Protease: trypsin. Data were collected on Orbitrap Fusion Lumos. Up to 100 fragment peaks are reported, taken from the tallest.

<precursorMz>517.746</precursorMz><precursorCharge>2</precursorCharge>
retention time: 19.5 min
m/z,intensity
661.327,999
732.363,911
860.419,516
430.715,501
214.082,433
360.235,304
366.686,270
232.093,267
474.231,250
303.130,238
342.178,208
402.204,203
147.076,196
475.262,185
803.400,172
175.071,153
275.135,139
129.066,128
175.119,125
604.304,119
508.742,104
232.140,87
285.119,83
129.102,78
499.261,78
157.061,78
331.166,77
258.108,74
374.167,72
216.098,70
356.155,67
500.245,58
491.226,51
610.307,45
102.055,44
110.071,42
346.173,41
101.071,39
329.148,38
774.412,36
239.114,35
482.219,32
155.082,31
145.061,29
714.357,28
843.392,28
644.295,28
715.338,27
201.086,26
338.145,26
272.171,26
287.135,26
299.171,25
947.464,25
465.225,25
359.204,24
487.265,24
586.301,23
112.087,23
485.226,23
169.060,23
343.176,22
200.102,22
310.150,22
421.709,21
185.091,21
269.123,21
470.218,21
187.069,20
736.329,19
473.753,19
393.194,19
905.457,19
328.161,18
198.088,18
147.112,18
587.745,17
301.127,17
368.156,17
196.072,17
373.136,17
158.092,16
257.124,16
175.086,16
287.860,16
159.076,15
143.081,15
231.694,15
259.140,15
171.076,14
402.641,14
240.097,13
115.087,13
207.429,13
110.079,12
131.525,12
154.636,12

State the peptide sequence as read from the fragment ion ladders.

The neutral mass is 1033.477 Da for the 2+ precursor at m/z 517.746.

y series (read from the C-terminus; start 19.018, water plus a proton):
y1 175.119: +156.101 = R
y2 232.140: +57.021 = G
y3 360.235: +128.095 = K
y4 475.262: +115.027 = D
y5 604.304: +129.042 = E
y6 661.327: +57.023 = G
y7 732.363: +71.036 = A
y8 803.400: +71.037 = A
y9 860.419: +57.019 = G
MH+ exceeds the last y ion by 174.07, corresponding to a mass that would fit S + S

Reading from the N-terminal end, the b series starts at a proton (1.007):
b2 175.071: +174.064 = a mass that would fit S + S
b3 232.093: +57.022 = G
b4 303.130: +71.037 = A
b5 374.167: +71.037 = A

What the steps support is [174.064]GAAGEDKGR; they leave the rest open.

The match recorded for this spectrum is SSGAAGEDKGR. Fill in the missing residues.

The gap of 174.064 is SS, calculated 174.064.
Calculated mass 1033.479 Da; observed 1033.477 Da.

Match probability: 0.99
Peak annotations: 175.12 (y(1)), 232.14 (y(2)), 360.24 (y(3)), 475.26 (y(4)), 604.30 (y(5)), 661.33 (y(6)), 331.17 (y(6)^2+), 732.36 (y(7)), 366.69 (y(7)^2+), 803.40 (y(8)), 402.20 (y(8)^2+), 860.42 (y(9)), 430.72 (y(9)^2+), 474.23 (y(10)^2+), 175.07 (b(2)), 232.09 (b(3)), 303.13 (b(4)), 374.17 (b(5)), 158.09 (y(1)-NH3), 644.30 (y(6)-NH3), 714.36 (y(7)-H2O), 715.34 (y(7)-NH3), 843.39 (y(9)-NH3), 421.71 (y(9)-H2O^2+), 465.23 (y(10)-H2O^2+), 157.06 (b(2)-H2O), 214.08 (b(3)-H2O), 285.12 (b(4)-H2O), 356.16 (b(5)-H2O), 147.08 (a(2)), 275.14 (a(4)), 346.17 (a(5)), 508.74 (prec-H2O^2+), 101.07 (int GA-CO), 115.09 (int AA-CO), 129.07 (int GA), 143.08 (int AA), 145.06 (int SG), 198.09 (int SGA-H2O), 200.10 (int GAA), 216.10 (int SGA), 240.10 (int AGE-H2O), 257.12 (int GAAG), 258.11 (int AGE), 287.14 (int SGAA), 329.15 (int AAGE), 373.14 (int AGED), 102.06 (immonium E), 112.09 (immonium R-NH3)